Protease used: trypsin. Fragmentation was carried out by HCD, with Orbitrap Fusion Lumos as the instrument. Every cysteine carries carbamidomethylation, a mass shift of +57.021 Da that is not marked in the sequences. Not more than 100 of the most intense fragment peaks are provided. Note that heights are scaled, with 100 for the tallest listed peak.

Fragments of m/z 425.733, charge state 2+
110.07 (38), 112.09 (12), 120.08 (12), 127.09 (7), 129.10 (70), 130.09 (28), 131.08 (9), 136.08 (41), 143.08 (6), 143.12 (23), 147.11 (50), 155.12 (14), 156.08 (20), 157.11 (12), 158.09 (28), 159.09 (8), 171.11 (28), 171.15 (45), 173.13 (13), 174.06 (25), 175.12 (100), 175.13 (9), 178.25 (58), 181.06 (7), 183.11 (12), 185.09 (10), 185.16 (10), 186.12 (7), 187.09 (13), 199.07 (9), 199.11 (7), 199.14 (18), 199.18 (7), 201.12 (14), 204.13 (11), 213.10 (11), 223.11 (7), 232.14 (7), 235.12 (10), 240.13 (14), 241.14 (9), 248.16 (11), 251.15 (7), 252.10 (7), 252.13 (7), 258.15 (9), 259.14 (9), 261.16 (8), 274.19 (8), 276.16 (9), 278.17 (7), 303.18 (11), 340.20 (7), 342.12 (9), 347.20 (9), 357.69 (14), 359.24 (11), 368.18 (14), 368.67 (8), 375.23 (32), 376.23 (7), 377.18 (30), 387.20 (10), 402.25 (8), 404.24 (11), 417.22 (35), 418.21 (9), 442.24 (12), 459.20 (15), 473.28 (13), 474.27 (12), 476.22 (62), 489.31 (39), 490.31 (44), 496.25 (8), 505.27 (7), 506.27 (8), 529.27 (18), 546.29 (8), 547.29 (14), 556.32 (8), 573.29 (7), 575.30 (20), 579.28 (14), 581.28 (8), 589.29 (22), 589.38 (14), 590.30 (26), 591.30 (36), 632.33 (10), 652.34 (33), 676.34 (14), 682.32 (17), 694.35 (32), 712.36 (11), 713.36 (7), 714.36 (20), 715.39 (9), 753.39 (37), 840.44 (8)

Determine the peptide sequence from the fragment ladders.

The precursor's neutral mass is 849.451 Da, given m/z 425.733 and charge 2+.

y ions: C-terminus first, starting mass water plus a proton (19.018):
y1 175.12: +156.10 = R
y2 276.16: +101.04 = T
y3 375.23: +99.07 = V
y5 547.29: +172.06 = a gap that could be D + G
y6 694.35: +147.06 = F
What is left from the last y ion to MH+: 156.11 = R

The b ladder begins at 1.007 (a proton) and is read from the N-terminus:
b? 476.22: +475.21 = residues left unassigned
b? 575.30: +99.08 = V
b? 676.34: +101.04 = T
From the final b ion to the whole peptide (MH+ minus water): 156.11 = R

Partial sequence: RF<172.06>VTR.

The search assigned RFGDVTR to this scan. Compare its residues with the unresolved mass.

GD weighs 172.048, for the gap of 172.06.
The peptide's calculated mass is 849.446 Da.

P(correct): 0.99
Assignments:
y1	175.12
b4	476.22
prec-NH3²⁺	417.22
y3	375.23
y6	694.35
y1-NH3	158.09
b5	575.30
y5-H2O	529.27
b4-NH3	459.20
y5	547.29
b6	676.34
imm R-NH3	112.09
y1-H2O	157.11
imm F	120.08
y2	276.16